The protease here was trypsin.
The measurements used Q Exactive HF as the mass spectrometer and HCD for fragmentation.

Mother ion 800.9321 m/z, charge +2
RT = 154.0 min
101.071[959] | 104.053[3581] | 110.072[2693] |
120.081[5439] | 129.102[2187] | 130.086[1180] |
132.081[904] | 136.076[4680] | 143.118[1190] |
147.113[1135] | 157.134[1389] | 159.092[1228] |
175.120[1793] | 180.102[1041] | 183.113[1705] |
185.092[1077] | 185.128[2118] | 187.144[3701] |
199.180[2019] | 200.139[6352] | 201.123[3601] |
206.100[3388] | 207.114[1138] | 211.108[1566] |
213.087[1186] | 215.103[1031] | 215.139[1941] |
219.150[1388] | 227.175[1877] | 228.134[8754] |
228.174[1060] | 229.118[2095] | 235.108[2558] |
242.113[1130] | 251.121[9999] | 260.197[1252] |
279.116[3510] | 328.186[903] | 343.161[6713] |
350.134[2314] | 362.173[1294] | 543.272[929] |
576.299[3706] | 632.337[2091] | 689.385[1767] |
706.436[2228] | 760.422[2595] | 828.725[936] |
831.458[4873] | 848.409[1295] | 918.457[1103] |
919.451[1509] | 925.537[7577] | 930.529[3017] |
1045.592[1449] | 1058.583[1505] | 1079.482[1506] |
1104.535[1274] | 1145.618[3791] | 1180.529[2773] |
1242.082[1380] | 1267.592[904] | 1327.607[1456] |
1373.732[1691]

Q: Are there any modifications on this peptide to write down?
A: Modifications to report: none.

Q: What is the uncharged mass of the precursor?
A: Multiplying (m/z − 1.00728) by 2 gives a neutral mass of 1599.850 Da.

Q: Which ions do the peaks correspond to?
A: y1 147.113; y2 260.197; y5 576.299; y6 689.385; y7 760.422; y8 831.458; y9 930.529; y10 1058.583; y11 1145.618; y13 1373.732; b2 228.134; b3 343.161; b5 543.272; y1-H2O 129.102; y1-NH3 130.086; b2-NH3 211.108; a2 200.139; imm Q 101.071

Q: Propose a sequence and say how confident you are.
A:
1. NLDLSQVAAISNDLK | 99%

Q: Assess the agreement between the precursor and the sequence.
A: The mass error is +1.8 ppm, as the calculated m/z is 800.9307.